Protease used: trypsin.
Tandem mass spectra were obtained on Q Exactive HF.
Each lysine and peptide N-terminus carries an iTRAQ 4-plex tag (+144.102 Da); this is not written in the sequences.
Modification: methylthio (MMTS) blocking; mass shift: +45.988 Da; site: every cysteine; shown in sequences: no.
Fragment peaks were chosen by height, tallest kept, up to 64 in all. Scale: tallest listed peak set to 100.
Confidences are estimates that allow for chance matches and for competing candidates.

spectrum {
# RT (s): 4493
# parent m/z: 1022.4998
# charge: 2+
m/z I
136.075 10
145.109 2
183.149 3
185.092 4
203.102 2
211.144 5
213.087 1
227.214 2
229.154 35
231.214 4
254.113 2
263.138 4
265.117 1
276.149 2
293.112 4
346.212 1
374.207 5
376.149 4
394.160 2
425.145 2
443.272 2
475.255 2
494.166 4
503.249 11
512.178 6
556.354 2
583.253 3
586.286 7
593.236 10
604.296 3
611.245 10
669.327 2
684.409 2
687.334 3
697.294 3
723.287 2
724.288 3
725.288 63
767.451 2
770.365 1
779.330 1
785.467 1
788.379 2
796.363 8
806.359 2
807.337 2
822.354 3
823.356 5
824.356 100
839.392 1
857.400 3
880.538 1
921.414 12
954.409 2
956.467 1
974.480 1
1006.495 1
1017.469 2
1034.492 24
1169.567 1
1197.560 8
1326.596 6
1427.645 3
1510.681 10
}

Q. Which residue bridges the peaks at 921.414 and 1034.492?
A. A residue mass of 113.084, that of leucine or isoleucine (L/I), matches the observed gap of 113.078.

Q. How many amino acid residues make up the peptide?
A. 17 amino acid residues.

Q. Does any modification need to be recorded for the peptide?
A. No, nothing to report.

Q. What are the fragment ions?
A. 136.075 [imm Y], 145.109 [intact tag], 185.092 [TT-H2O internal], 203.102 [TT internal], 211.144 [y2-H2O+], 229.154 [y2+], 265.117 [YE-CO internal], 276.149 [b1+], 293.112 [YE internal], 374.207 [PLY internal], 376.149 [YET-H2O internal], 394.160 [YET internal], 425.145 [b2+], 494.166 [b3-H2O+], 503.249 [PLYE internal], 512.178 [b3+], 583.253 [a4+], 593.236 [b4-H2O+], 604.296 [PLYET internal], 611.245 [b4+], 697.294 [a5+], 725.288 [b5+], 796.363 [a6+], 807.337 [b6-NH3+], 824.356 [b6+], 921.414 [b7+], 1006.495 [a8+], 1017.469 [b8-NH3+], 1034.492 [b8+], 1169.567 [a9+], 1197.560 [b9+], 1326.596 [b10+], 1427.645 [b11+], 1510.681 [b12-H2O+]

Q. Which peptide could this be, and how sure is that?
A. MCSVNVPLYETTTSVPL
How sure: 99%
Could also be: none found

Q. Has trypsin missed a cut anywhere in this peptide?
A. Missed cleavages: none.

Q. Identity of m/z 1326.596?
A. The signal at m/z 1326.596 corresponds to b10+, namely the first 10 residues (MCSVNVPLYE), charge 1+.